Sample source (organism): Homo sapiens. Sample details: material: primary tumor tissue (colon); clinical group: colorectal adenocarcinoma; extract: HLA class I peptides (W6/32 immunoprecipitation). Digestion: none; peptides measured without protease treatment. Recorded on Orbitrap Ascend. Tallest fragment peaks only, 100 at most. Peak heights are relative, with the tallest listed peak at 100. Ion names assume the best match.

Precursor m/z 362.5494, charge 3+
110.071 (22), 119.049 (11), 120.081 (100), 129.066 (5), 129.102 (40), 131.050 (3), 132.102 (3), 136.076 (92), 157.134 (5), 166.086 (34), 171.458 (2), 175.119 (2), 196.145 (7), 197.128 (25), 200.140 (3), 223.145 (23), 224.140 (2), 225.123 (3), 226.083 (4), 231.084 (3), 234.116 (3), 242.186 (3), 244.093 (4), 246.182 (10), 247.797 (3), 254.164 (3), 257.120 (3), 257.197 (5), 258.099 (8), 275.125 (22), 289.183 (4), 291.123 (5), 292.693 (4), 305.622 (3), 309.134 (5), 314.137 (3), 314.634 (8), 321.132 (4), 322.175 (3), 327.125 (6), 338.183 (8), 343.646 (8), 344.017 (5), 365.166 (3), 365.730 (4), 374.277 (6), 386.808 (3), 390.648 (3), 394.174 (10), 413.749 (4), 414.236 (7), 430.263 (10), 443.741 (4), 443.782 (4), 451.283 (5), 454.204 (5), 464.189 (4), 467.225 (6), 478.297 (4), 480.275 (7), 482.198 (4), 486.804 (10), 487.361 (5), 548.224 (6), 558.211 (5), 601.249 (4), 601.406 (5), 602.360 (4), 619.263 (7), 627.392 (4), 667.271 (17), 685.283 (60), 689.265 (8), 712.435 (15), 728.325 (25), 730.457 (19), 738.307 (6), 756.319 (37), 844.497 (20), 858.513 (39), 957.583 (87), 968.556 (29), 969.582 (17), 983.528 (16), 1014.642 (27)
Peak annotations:
y2 +KV	246.182
y3 +K	374.277
y4 +L	487.361
y5 +N	601.406
y6 +E	730.457
y6^2	365.730
y7 +N	844.497
y8 +L	957.583
b8	968.556
y5-17^2	292.693
y6-18	712.435
y7-18^2	413.749
y7-17^2	414.236
b2-18	224.140
b2-17	225.123
b3-18	338.183
b4-18	467.225
Best match: QLNENLKKV, 99%
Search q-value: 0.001; Taxon: Homo sapiens; Neutral mass: 1084.626 Da; Order taken from the database: none